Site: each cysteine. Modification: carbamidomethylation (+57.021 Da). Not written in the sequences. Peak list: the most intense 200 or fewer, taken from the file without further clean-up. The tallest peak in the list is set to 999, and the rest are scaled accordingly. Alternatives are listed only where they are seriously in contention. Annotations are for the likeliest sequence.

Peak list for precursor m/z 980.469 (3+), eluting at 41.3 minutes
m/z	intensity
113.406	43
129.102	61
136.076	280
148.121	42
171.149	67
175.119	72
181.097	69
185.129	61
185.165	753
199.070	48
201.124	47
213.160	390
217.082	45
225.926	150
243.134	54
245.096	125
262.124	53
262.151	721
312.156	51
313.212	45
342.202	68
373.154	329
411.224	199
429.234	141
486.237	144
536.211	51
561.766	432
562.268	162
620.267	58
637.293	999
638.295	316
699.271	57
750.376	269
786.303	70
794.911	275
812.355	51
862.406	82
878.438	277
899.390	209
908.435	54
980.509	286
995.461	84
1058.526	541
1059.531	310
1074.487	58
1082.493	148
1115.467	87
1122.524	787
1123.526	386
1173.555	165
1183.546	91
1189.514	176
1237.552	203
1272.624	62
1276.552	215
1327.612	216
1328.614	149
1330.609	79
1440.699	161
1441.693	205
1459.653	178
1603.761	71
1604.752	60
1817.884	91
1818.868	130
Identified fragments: 136.076 [immonium Y]; 175.119 [y1]; 185.165 [a2]; 199.070 [int ES-18]; 201.124 [int SI]; 213.160 [b2]; 217.082 [int ES]; 243.134 [int IE]; 245.096 [int PM(ox)]; 262.151 [y2]; 312.156 [int VDP]; 342.202 [b3]; 373.154 [int PM(ox)Q]; 411.224 [b4-18]; 429.234 [b4]; 486.237 [int PM(ox)QL]; 536.211 [int PDGHE]; 561.766 [y9^2+]; 562.268 [y9^2+ iso1]; 620.267 [y5-17]; 637.293 [y5]; 638.295 [y5 iso1]; 699.271 [int PDGHEY]; 750.376 [y6]; 878.438 [y7]; 1058.526 [y9-64]; 1059.531 [y9-64 iso1]; 1122.524 [y9]; 1123.526 [y9 iso1]; 1173.555 [y10-64]; 1237.552 [y10]; 1272.624 [y11-64]; 1327.612 [b12]; 1328.614 [b12 iso1]; 1330.609 [b23-18^2+]; 1440.699 [b13]; 1441.693 [b13 iso1]; 1603.761 [b14]; 1604.752 [b14 iso1]
Peptide: VIESISPDGHEYIYVDPM(ox)QLPYDSR
Match probability: 0.90
Modifications: oxidation on M18
Calculated mass: 2938.3695 Da
Explained intensity: 77%
Bonds covered: 13 of 24
Protein: Platelet-derived growth factor receptor alpha (Pdgfra, P26618)
Location: 561-585
Observed mass: 2938.385 Da
Residues the ladder does not order: V1-I2, I5-Y12, P17-M18, P21-D23

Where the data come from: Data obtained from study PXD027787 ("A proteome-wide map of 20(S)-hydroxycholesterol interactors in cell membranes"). organism=Mus musculus. Sample details: strain: NIH3T3; material: cell lysate; extract: biotinylated 20(S)-hydroxycholesterol probe pulldown. Proteins were digested with trypsin. Fragment ions were generated by HCD.